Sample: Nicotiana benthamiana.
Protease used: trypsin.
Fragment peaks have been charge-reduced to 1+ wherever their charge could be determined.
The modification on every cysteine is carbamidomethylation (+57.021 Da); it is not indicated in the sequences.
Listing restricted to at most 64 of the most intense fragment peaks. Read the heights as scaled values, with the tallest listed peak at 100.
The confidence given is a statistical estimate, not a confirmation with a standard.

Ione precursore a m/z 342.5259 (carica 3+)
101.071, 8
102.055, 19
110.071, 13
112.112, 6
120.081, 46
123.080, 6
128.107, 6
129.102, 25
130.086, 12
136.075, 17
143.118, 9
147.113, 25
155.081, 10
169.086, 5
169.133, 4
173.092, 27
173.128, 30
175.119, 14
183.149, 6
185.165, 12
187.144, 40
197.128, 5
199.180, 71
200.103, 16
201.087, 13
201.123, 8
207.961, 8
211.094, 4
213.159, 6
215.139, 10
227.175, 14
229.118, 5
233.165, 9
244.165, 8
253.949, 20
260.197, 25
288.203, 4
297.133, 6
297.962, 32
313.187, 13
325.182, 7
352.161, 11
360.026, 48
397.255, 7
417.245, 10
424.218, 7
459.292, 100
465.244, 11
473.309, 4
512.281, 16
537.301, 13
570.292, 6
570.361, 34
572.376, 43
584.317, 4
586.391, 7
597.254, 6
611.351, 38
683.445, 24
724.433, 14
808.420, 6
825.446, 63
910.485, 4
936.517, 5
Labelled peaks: y5 at 611.351, a2 at 173.092, y1 at 147.113, y1-H2O at 129.102, y2 at 260.197, imm(E) at 102.055, y4 at 512.281, y6 at 724.433, b2 at 201.087, imm(H) at 110.071, y1-NH3 at 130.086, y3 at 397.255, y8-H2O at 936.517
Candidate: AETLVDHIK
How sure: 0.99
Lower-ranked matches: n/a
Modifications: none; Molecular formula: C45H76N12O15; Precursor error: +0.5 ppm; Bond coverage: 7 of 8; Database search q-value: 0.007; Precursor neutral mass: 1024.556 Da